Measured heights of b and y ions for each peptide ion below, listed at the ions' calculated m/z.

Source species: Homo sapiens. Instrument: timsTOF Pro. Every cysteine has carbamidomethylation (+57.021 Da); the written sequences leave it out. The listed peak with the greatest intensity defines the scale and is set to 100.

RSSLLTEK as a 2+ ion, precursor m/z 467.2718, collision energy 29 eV
331.172 32 b3
377.203 47 y3
444.257 100 b4
557.341 36 b5
658.388 43 b6
777.435 19 y7
787.431 69 b7

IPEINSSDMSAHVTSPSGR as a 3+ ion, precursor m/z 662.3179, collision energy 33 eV
211.144 32 b2
319.172 30 y3
340.187 59 b3
416.225 43 y4
420.720 24 y8(2+)
453.271 44 b4
456.238 18 y9(2+)
499.754 32 y10(2+)
503.257 48 y5
565.275 43 y11(2+)
567.314 29 b5
604.305 100 y6
641.790 29 b12(2+)
654.346 11 b6
666.304 25 y13(2+)
691.324 42 b13(2+)
703.373 83 y7
709.820 67 y14(2+)
741.378 26 b7
741.848 7 b14(2+)
766.842 80 y15(2+)
785.364 22 b15(2+)
823.384 75 y16(2+)
840.432 39 y8
856.405 8 b8
887.905 23 y17(2+)
911.469 29 y9
936.431 32 y18(2+)
987.445 16 b9
998.501 20 y10
1074.477 16 b10
1129.542 13 y11
1145.514 11 b11
1244.569 17 y12
1331.601 15 y13

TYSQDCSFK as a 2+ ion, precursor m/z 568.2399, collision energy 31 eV
381.213 47 y3
541.244 40 y4
595.236 47 b5
656.271 45 y5
784.329 34 y6
871.361 100 y7

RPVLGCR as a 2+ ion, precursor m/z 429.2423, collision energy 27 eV
335.150 52 y2
353.230 56 b3
505.255 56 y4
523.335 49 b5
604.324 46 y5
701.376 100 y6

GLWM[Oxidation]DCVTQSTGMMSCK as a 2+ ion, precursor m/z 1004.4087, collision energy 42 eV
307.143 60 y2
394.175 68 y3
504.228 79 b4
656.256 58 y5
713.278 100 y6
779.285 69 b6
878.354 49 b7
901.358 100 y8
979.401 79 b8
1107.460 55 b9
1130.464 47 y10
1194.492 40 b10
1389.563 54 y12
1504.590 32 y13

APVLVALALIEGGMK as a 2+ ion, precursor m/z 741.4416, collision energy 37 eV
268.166 56 b3
381.250 35 b4
480.318 13 b5
521.239 60 y5
551.355 37 b6
634.323 100 y6
664.439 58 b7
747.407 32 y7
818.444 100 y8
931.528 43 y9
1002.565 36 y10
1101.634 52 y11
1214.718 16 y12